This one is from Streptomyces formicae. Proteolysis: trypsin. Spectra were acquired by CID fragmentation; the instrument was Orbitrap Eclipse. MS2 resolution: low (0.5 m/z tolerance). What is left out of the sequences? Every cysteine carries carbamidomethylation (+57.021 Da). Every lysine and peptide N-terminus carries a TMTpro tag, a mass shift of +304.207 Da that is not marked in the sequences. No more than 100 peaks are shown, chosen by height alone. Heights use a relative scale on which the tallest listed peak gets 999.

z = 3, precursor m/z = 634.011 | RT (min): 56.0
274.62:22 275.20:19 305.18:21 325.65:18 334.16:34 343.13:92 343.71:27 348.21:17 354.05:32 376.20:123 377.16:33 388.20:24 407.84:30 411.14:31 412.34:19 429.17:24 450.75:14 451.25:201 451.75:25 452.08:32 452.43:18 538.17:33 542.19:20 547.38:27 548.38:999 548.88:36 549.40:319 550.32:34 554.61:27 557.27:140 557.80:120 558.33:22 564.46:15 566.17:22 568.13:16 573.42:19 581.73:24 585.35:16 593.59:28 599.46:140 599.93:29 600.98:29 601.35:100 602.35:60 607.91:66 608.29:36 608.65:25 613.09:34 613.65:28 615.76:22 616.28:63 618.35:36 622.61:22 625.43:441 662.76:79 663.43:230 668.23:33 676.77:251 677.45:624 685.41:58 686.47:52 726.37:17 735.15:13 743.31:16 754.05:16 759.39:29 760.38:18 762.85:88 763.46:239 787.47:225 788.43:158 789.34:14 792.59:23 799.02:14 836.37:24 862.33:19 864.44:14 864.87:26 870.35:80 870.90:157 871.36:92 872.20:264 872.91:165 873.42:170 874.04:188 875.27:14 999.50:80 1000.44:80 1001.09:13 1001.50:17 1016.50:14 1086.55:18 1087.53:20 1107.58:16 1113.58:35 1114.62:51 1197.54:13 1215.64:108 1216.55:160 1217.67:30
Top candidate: APQWPDSEHPK
Posterior probability: 99%
Molecular formula: C74[13C]14H132N18[15N]4O24 | Monoisotopic mass: 1899.0136 Da | Intensity explained: 34% | Cleavages seen: 8 of 10 | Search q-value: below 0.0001 | Taxon: Streptomyces formicae | Measured neutral mass: 1899.011 Da | Stretches of unproven order: P2-Q3, P10-K11
Peak assignments: y3^2 (343.13), b1 (376.20), b1+i (377.16), y1 or y5^2 (451.25), y2 (548.38), y7^2 (557.27), b8-H2O^2 (599.46), b3 (601.35), b8^2 (608.29), b9^2 (676.77), y3 (685.41), y10^2 (762.85), b4 (787.47), b6 (999.50), y6 (1016.50), b7 (1086.55), y7 (1113.58), b8 (1215.64)